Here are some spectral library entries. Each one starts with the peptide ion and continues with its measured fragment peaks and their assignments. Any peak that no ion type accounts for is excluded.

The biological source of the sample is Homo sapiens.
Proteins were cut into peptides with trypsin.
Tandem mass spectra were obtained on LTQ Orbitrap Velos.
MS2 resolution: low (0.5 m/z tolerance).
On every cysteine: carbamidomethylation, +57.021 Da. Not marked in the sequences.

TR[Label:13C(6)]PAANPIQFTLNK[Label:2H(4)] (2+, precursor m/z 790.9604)
264.1; 7.95 [b2]
265.1; 7.23 [y2]
378.2; 6.44 [y3]
414.2; 19.81 [b8++ or b4-H2O]
461.1; 19.66 [y4-H2O]
478.2; 10.48 [b9++]
479.2; 12.70 [y4]
617.3; 42.48 [b6]
626.3; 19.81 [y5]
659.4; 22.34 [y12++]
781.6; 100.00 [precursor-H2O++]
827.4; 43.00 [b8]
828.4; 12.12 [b8 iso1]
938.4; 7.62 [b9-NH3]
955.4; 45.36 [b9]
956.4; 18.51 [b9 iso1]
964.4; 16.08 [y8]
965.4; 7.65 [y8 iso1]
1074.5; 6.53 [a10]
1102.5; 28.82 [b10]
1103.4; 12.57 [b10 iso1]
1185.5; 9.21 [b11-H2O]
1203.5; 21.36 [b11]
1204.5; 10.93 [b11 iso1]
1316.6; 39.10 [b12]
1317.5; 50.28 [y12]
1318.6; 21.20 [y12 iso1]
1430.6; 12.76 [b13]
1431.6; 12.44 [b13 iso1]
Confidence: confident